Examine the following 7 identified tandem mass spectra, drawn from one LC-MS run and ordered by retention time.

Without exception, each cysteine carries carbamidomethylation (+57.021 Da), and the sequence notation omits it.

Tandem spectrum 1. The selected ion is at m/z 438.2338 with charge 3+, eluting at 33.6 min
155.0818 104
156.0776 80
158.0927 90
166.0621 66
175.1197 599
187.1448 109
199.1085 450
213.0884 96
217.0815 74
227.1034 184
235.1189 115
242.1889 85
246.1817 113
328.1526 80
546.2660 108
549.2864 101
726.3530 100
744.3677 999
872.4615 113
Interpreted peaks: y1 at 175.1197; y4 at 546.2660; y6 at 744.3677; y7 at 872.4615; b2 at 227.1034; b3 at 328.1526; y1-NH3 at 158.0927; y6-H2O at 726.3530; a2 at 199.1085; int. LK at 242.1889
Call: PETLKPTQQDR (99%)
Precursor error: +1.0 ppm
Residues whose order the peaks leave open: P1-E2, P6-T7, Q8-D10

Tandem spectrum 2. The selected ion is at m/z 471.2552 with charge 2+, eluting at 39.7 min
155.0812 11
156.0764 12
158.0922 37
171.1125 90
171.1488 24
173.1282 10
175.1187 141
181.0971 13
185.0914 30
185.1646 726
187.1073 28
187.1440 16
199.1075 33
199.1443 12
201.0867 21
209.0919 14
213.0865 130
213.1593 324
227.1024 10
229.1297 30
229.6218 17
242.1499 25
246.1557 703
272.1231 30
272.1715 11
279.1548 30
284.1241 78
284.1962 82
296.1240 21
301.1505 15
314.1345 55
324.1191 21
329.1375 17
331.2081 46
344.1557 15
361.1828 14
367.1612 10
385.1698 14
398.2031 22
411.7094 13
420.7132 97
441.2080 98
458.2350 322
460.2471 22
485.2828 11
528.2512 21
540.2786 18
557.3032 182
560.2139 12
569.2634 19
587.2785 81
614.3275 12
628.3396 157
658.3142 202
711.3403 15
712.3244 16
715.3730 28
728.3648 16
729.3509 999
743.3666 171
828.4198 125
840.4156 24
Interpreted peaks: y1 at 175.1187; y2 at 246.1557; y3 at 361.1828; y4 at 458.2350; y4²⁺ at 229.6218; y5 at 587.2785; y6 at 658.3142; y7 at 729.3509; y8 at 828.4198; b2 at 213.1593; b3 at 284.1962; y1-NH3 at 158.0922; y2-NH3 at 229.1297; y3-NH3 at 344.1557; y4-NH3 at 441.2080; y5-H2O at 569.2634; y7-H2O at 711.3403; y7-NH3 at 712.3244; a2 at 185.1646; int. VA at 171.1125; int. PD-CO at 185.0914; int. EP-CO at 199.1075; int. AE at 201.0867; int. EP-H2O at 209.0919; int. PD at 213.0865; int. EP at 227.1024; int. VAA at 242.1499; int. AAE at 272.1231; int. PDA at 284.1241
Call: IVAAEPDAR (99%)
Precursor error: -2.1 ppm
Residues whose order the peaks leave open: none

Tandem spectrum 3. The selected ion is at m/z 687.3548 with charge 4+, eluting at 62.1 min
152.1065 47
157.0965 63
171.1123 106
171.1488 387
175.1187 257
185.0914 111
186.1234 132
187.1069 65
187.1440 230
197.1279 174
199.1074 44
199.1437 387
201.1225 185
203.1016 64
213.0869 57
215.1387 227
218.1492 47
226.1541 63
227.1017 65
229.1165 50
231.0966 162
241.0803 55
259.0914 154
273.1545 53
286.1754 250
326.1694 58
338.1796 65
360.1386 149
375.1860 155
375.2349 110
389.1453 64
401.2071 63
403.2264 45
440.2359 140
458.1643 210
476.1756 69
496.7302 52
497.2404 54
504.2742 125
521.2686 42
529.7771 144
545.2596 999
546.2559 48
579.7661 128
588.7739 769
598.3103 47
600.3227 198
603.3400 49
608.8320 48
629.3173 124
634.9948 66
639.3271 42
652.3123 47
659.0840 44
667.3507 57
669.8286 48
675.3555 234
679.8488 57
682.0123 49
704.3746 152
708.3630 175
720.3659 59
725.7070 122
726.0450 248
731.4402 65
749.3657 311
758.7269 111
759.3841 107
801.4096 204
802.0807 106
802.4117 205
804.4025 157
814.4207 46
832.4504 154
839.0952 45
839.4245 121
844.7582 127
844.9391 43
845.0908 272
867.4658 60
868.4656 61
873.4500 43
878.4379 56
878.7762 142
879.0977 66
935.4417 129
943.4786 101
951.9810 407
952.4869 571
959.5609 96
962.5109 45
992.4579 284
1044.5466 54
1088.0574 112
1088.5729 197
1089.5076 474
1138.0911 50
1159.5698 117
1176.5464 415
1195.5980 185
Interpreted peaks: y1 at 175.1187; y3 at 375.2349; y4 at 504.2742; y5 at 603.3400; y7 at 832.4504; y9²⁺ at 529.7771; y10 at 1195.5980; y10²⁺ at 598.3103; y16²⁺ at 951.9810; y16³⁺ at 634.9948; y18²⁺ at 1044.5466; y19²⁺ at 1088.0574; y19³⁺ at 725.7070; y20³⁺ at 758.7269; y22³⁺ at 844.7582; y23³⁺ at 878.4379; y23⁴⁺ at 659.0840; b2 at 215.1387; b15²⁺ at 844.9391; y8-H2O at 943.4786; y9-NH3²⁺ at 521.2686; b2-H2O at 197.1279; b3-H2O at 326.1694; a2 at 187.1440; int. SGK at 273.1545; int. TEE at 360.1386; int. PLERPD at 708.3630; y19³⁺+i at 726.0450; y22³⁺+i at 845.0908; y23³⁺+i at 878.7762; y16²⁺+i at 952.4869
Call: LTEEVSGKPLERPDHPEQTVEVTR (99%)
Precursor error: -1.2 ppm
Residues whose order the peaks leave open: G7-K8, P9-D14, P16-E17, Q18-T19, V22-T23
Probably mixed in: VVSPGMESHLYR (2+), giving b2 at 199.1437; b3 at 286.1754; y2 at 338.1796; y5 at 675.3555; y6 at 804.4025; y7 at 935.4417; y8 at 992.4579; y9 at 1089.5076; y10 at 1176.5464

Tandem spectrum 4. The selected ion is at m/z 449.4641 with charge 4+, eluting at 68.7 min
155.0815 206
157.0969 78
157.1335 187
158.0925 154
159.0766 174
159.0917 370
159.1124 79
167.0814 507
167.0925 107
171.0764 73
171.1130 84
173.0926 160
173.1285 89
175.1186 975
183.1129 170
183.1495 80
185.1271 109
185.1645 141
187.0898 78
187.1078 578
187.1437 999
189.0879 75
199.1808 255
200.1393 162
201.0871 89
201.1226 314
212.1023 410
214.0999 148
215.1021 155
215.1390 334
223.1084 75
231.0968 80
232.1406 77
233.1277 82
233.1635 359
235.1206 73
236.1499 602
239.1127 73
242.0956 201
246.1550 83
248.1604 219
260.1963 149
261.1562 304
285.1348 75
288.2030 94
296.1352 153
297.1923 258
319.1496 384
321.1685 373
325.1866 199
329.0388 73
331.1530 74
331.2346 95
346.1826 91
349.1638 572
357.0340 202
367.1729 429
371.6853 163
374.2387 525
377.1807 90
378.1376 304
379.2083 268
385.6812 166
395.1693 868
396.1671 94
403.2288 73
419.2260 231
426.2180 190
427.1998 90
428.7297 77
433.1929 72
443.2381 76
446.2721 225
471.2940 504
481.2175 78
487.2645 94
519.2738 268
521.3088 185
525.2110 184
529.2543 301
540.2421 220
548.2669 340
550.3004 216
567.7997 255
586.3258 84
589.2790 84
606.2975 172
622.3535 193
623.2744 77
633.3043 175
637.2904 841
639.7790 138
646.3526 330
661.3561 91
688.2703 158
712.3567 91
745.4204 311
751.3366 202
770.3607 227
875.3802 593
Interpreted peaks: y2 at 260.1963; y3²⁺ at 159.1124; y4 at 374.2387; y5 at 471.2940; y5²⁺ at 236.1499; y9-H2O²⁺ at 443.2381; b3-H2O at 378.1376; b4-H2O at 525.2110; b5-H2O at 688.2703; a2 at 231.0968; Imm-W at 159.0917
Call: EEHFYWHTGHPGGIK (90%)
Precursor error: -0.1 ppm
Residues whose order the peaks leave open: E1-H10, I14-K15

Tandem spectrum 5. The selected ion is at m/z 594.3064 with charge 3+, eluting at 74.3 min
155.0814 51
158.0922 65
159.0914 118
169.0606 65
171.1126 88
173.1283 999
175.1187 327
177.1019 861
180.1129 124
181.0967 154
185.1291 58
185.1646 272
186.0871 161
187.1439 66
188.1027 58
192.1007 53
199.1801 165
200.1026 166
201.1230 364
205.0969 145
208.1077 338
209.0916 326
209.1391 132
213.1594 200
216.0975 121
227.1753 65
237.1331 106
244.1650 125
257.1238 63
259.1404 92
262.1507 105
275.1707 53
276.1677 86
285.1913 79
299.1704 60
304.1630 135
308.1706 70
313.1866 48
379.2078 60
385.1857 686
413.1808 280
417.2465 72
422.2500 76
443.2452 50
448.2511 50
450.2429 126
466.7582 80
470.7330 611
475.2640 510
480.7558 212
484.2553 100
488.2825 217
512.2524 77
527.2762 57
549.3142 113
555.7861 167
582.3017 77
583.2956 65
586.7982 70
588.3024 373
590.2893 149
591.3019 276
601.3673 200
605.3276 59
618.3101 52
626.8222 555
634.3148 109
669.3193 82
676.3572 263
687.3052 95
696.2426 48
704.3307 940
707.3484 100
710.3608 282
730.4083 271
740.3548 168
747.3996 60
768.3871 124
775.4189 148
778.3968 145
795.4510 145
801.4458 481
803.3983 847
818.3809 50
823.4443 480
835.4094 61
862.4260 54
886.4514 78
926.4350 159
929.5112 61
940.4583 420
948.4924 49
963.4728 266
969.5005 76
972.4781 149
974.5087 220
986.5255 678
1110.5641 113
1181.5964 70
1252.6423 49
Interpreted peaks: y1 at 175.1187; y2 at 276.1677; y4 at 475.2640; y5 at 590.2893; y6 at 704.3307; y7 at 803.3983; y8 at 940.4583; y8²⁺ at 470.7330; y9²⁺ at 527.2762; y10 at 1110.5641; y10²⁺ at 555.7861; y11 at 1181.5964; y11²⁺ at 591.3019; y12 at 1252.6423; y12²⁺ at 626.8222; y13²⁺ at 676.3572; y15²⁺ at 778.3968; y1-NH3 at 158.0922; y2-NH3 at 259.1404; y6-NH3 at 687.3052; y12-NH3²⁺ at 618.3101; b2-H2O at 208.1077; b2-NH3 at 209.0916; b4-NH3 at 413.1808; b5-NH3 at 512.2524; b6-H2O at 582.3017; b8-H2O at 710.3608; b9-H2O at 823.4443; b10-H2O²⁺ at 480.7558; prec-H2O³⁺ at 588.3024; int. PG at 155.0814; int. VA at 171.1126; int. GF-CO at 177.1019; int. AQ at 200.1026; int. GF at 205.0969; int. HV-CO at 209.1391; int. HV at 237.1331; int. VAAG at 299.1704; int. GLH at 308.1706; int. AAGL at 313.1866; int. AGLH at 379.2078
Call: QPGFVAAGLHVNDAQTR (99%)
Precursor error: -2.4 ppm
Residues whose order the peaks leave open: Q1-P2, G3-F4, A14-Q15
Probably mixed in: SIGQAEIALER (2+), giving b2 at 201.1230; y2 at 304.1630; y3 at 417.2465; y4 at 488.2825; y5 at 601.3673; y6 at 730.4083; y7 at 801.4458; y9 at 986.5255

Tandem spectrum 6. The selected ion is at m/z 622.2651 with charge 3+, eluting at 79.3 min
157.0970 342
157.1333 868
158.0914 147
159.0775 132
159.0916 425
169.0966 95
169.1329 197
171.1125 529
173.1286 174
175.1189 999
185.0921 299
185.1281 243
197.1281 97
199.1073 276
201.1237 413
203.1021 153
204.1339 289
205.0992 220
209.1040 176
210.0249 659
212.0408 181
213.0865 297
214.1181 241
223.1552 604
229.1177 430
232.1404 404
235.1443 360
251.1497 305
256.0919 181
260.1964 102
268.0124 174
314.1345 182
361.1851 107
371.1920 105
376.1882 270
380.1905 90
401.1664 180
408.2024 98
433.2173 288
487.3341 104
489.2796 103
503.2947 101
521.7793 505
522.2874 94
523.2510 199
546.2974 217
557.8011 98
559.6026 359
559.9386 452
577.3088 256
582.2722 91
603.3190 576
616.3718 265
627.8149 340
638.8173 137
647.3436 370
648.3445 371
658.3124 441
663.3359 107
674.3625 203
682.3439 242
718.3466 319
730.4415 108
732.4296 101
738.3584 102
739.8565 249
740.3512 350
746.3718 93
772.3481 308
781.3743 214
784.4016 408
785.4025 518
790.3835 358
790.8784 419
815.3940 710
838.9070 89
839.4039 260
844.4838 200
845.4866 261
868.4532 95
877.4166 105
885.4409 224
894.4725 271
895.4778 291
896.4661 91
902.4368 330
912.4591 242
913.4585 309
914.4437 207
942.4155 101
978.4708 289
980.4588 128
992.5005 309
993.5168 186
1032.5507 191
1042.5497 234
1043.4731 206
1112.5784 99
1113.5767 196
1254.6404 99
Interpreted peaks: y1 at 175.1189; y3 at 376.1882; y4 at 489.2796; y5 at 603.3190; y6 at 718.3466; y7 at 815.3940; y7²⁺ at 408.2024; y8 at 902.4368; y1-NH3 at 158.0914; b2-H2O at 213.0865; a2 at 203.1021; Imm-W at 159.0916
Call: TEDCAEAWSPDNLSNR (90%)
Precursor error: +2.2 ppm
Residues whose order the peaks leave open: T1-W8, S14-N15

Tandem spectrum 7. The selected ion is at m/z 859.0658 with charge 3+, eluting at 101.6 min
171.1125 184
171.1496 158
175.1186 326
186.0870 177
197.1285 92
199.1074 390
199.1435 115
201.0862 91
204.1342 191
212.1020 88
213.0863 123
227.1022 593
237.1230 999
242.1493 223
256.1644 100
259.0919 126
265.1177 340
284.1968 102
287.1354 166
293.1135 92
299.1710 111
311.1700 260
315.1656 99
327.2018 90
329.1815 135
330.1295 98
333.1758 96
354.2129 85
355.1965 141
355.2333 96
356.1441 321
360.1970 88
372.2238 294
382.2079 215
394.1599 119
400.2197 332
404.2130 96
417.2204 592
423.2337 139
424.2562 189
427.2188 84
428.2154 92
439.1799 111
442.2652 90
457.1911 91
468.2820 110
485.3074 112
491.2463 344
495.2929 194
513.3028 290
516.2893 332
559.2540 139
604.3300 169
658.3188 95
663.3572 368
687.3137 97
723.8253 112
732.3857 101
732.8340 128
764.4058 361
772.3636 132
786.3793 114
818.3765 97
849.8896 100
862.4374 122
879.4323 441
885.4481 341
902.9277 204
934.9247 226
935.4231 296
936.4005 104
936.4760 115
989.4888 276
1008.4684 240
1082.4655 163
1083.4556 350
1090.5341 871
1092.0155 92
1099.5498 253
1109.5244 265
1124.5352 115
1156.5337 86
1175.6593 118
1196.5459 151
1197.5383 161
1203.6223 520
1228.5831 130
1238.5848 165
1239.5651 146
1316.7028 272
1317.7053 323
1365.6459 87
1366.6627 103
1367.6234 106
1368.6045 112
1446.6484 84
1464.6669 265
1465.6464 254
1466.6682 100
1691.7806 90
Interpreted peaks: y1 at 175.1186; y3 at 360.1970; y4 at 417.2204; y5 at 516.2893; y6 at 663.3572; y7 at 764.4058; y8 at 879.4323; y9 at 1008.4684; y10 at 1109.5244; y12 at 1367.6234; y13 at 1464.6669; y13²⁺ at 732.8340; b2 at 199.1435; b3 at 256.1644; b4 at 327.2018; b7 at 658.3188; b8 at 772.3636; b9 at 885.4481; b14 at 1466.6682; y13-H2O at 1446.6484; y13-H2O²⁺ at 723.8253; a2 at 171.1496; int. VGAA at 299.1710; int. EPE at 356.1441; int. PEET at 457.1911
Call: VVGAAEMNLPEPEETEDTFVGNAR (90%)
Precursor error: -5.9 ppm
Residues whose order the peaks leave open: A5-M7, P10-E11, N22-A23
Probably mixed in: ASAGLLITEGAQISAEGK (2+), giving y2 at 204.1342; b4 at 287.1354; y3 at 333.1758; b5 at 400.2197; y4 at 404.2130; y5 at 491.2463; b6 at 513.3028; y6 at 604.3300; y7 at 732.3857; y10 at 989.4888; y11 at 1090.5341; y12 at 1203.6223; y13 at 1316.7028

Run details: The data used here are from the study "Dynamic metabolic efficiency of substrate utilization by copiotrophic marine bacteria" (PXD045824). The study covers Alteromonas macleodii and Ruegeria pomeroyi DSS-3. The peptides come from proteins digested with trypsin. Mass spectrometer: Orbitrap Fusion.